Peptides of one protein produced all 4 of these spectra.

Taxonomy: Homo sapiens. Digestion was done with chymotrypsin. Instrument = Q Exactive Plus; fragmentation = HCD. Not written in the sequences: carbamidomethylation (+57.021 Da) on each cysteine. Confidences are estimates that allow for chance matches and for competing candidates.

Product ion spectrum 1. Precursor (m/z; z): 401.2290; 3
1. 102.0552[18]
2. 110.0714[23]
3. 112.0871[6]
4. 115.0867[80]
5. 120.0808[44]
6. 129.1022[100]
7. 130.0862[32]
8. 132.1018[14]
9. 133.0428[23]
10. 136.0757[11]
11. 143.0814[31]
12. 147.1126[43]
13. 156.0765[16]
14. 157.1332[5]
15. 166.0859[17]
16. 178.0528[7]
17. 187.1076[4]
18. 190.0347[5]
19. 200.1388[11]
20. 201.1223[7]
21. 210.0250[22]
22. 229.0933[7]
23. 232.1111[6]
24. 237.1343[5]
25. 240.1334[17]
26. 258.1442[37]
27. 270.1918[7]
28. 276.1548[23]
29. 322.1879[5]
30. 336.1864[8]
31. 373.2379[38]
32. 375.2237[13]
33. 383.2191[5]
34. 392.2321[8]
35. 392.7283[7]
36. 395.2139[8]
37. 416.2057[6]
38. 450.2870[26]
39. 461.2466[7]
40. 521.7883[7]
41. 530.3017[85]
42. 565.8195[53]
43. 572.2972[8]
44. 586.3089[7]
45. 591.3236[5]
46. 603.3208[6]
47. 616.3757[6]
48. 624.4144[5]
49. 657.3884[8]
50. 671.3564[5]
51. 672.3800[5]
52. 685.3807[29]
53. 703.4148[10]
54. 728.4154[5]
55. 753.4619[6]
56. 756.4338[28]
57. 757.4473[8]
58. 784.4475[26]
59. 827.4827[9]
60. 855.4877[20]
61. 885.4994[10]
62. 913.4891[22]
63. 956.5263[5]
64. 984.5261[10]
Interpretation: AACVRLGVVEK - confident
Assigned peaks: Imm-E 102.0552; Imm-R-NH3 112.0871; a2 115.0867; y1-H2O 129.1022; y1-NH3 130.0862; Imm-C(cam) 133.0428; b2 143.0814; y1 147.1126; y2-H2O 258.1442; y2 276.1548; b6++ 336.1864; y3 375.2237; int CVR 416.2057; y8++ 450.2870; y9-NH3++ 521.7883; y9++ 530.3017; y10++ 565.8195

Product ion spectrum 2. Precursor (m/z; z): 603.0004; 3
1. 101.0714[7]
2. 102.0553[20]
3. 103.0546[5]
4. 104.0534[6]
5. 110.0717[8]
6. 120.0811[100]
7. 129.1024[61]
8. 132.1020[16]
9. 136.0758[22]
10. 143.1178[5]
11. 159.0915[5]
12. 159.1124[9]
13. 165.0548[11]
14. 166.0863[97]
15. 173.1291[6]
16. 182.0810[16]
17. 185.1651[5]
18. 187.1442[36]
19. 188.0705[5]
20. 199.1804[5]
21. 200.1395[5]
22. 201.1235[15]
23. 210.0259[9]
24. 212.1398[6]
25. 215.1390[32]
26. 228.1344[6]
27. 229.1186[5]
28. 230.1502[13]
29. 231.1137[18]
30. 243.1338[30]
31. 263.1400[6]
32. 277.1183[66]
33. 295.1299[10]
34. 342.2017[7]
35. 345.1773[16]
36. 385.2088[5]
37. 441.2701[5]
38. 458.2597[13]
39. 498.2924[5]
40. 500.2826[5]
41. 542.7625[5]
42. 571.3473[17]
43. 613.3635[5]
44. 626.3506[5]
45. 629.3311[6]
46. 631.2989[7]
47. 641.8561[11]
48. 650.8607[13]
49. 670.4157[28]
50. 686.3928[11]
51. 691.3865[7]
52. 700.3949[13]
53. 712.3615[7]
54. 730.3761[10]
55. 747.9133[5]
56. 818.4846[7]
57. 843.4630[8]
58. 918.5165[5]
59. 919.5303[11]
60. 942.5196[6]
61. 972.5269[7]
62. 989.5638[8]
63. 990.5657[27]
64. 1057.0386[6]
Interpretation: TKDILVTEKGNTVLEF - confident
Assigned peaks: Imm-E 102.0553; Imm-F 120.0811; y1 166.0863; int VT-CO 173.1291; int VT 201.1235; b2-H2O 212.1398; int LE-CO 215.1390; int DI 229.1186; b2 230.1502; int LE 243.1338; y2-H2O 277.1183; y2 295.1299; int DIL 342.2017; b3 345.1773; int DILV 441.2701; b4 458.2597; b5 571.3473; b12-H2O++ 641.8561; b12++ 650.8607; b6 670.4157; b13-H2O++ 691.3865; b13++ 700.3949

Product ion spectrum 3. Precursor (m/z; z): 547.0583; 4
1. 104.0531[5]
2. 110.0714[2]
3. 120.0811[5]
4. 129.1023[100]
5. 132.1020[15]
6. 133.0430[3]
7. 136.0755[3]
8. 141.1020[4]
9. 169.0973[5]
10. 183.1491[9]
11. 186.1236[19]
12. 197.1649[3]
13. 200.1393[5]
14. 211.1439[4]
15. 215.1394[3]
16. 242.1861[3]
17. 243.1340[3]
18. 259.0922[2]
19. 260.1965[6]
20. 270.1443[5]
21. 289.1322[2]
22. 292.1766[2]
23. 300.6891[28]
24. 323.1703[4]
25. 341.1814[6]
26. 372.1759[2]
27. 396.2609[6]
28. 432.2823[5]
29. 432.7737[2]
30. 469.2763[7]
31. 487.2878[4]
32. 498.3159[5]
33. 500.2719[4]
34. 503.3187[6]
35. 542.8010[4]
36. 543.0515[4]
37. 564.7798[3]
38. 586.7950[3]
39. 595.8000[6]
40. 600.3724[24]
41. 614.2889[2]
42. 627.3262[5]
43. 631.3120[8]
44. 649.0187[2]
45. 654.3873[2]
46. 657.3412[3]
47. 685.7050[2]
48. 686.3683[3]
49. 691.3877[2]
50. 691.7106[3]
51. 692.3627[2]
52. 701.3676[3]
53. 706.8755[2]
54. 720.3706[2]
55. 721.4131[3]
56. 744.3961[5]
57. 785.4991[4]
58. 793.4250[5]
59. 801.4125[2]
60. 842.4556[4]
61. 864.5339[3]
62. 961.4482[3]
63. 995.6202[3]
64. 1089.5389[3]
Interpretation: KLEEMLGCKTPIGKPATAKL - confident
Assigned peaks: Imm-M 104.0531; y1 132.1020; Imm-C(cam) 133.0430; b2 242.1861; y2 260.1965; int PAT 270.1443; y6-NH3++ 292.1766; y6++ 300.6891; int PATA 341.1814; int LEE 372.1759; int PIGK 396.2609; y4 432.2823; int PATAK 469.2763; y10++ 498.3159; b4 500.2719; y5 503.3187; p-NH3++++ 542.8010; p-NH3++++ 13C 543.0515; b10-H2O++ 586.7950; b10++ 595.8000; y6 600.3724; b5-NH3 614.2889; b5 631.3120; b13-H2O++ 720.3706; y14++ 721.4131; b6 744.3961; b14++ 793.4250; b7 801.4125; b8 961.4482; y10 995.6202; b9 1089.5389

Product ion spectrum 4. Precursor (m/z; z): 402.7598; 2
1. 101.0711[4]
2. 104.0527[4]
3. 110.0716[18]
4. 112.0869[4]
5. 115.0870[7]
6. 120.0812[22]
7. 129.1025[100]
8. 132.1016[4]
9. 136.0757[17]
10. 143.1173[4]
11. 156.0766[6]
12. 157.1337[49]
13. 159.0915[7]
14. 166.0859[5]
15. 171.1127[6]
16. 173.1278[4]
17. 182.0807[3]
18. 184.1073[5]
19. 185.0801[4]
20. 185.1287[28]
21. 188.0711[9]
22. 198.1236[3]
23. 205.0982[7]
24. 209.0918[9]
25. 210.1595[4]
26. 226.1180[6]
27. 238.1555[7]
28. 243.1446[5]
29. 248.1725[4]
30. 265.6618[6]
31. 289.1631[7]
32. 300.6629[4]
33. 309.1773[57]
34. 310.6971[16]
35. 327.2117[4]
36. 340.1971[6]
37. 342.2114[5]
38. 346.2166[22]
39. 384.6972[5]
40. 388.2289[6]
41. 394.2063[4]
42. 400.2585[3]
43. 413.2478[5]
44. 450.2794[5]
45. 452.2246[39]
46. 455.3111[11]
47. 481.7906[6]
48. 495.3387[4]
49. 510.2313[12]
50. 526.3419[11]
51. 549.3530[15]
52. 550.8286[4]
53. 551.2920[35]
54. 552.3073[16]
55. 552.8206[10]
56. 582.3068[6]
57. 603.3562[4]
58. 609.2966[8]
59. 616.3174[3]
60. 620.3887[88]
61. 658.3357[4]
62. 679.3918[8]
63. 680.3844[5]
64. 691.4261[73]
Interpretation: LAAVRKF - confident
Assigned peaks: Imm-R-NH3 112.0869; Imm-F 120.0812; a2 157.1337; y1 166.0859; b2 185.1287; b3-H2O 238.1555; y5++ 310.6971; int AVR 327.2117; y6++ 346.2166; y3 450.2794; int AVRK 455.3111; y4 549.3530; y5-NH3 603.3562; y5 620.3887; y6 691.4261

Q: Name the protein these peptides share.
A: Dihydroxyacetone phosphate acyltransferase (GNPAT, O15228).

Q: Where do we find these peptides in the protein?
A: TKDILVTEKGNTVLEF (553-568), LAAVRKF (601-607), AACVRLGVVEK (633-643), KLEEMLGCKTPIGKPATAKL (661-680).

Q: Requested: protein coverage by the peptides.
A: The covered part amounts to 54 of 680 residues (8%).